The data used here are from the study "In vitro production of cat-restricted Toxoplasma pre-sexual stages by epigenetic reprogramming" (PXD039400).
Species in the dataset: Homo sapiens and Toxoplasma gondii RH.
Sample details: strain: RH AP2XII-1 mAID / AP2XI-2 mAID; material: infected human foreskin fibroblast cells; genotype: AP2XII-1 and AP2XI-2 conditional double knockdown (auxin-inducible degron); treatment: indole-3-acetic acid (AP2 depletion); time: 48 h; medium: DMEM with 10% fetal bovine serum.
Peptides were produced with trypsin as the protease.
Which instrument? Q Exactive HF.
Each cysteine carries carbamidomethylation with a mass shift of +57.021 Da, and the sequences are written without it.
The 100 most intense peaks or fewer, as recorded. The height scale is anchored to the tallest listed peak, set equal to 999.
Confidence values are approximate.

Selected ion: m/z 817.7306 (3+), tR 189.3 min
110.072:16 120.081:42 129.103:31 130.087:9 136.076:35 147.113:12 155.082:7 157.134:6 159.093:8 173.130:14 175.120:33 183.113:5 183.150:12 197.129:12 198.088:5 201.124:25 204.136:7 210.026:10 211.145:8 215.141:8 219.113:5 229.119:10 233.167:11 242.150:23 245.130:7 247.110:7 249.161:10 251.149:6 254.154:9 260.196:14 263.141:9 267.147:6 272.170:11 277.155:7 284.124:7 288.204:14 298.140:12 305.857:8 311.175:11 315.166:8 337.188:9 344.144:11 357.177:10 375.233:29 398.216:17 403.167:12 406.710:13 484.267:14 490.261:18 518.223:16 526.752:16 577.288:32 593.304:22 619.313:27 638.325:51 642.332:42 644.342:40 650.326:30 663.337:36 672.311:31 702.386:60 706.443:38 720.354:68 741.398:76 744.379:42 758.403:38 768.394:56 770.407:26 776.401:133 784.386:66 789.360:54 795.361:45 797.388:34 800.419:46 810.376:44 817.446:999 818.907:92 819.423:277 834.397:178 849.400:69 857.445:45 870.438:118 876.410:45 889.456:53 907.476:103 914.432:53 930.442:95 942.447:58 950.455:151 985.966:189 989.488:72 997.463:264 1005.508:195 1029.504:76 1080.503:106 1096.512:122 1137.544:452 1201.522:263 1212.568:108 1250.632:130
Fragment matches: 175.12 y1, 288.20 y2, 490.26 y4, 619.31 y5, 720.35 y6, 834.40 y7, 997.46 y8, 1201.52 y10, 907.48 b9, 1080.50 y9-64, 211.15 b2-17, 889.46 b9-18, 311.18 GPGV internal, 120.08 imm F, 136.08 imm Y
Likeliest peptide: KVFSFSGPGVMLGM[+15.9949]YNTEDSIR
Assignment confidence: probable, 85%
Alternatives: other (unlikely, 15%)
Modified residues: oxidation on M14; Molecular formula: C108H167N27O34S2; Error: +3.6 ppm; Matched intensity: 20%; Backbone bonds with an ion: 9 of 21; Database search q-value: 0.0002; Order not fixed by the main ion series: K1-G9, V10-L12, G13-M14, D19-S20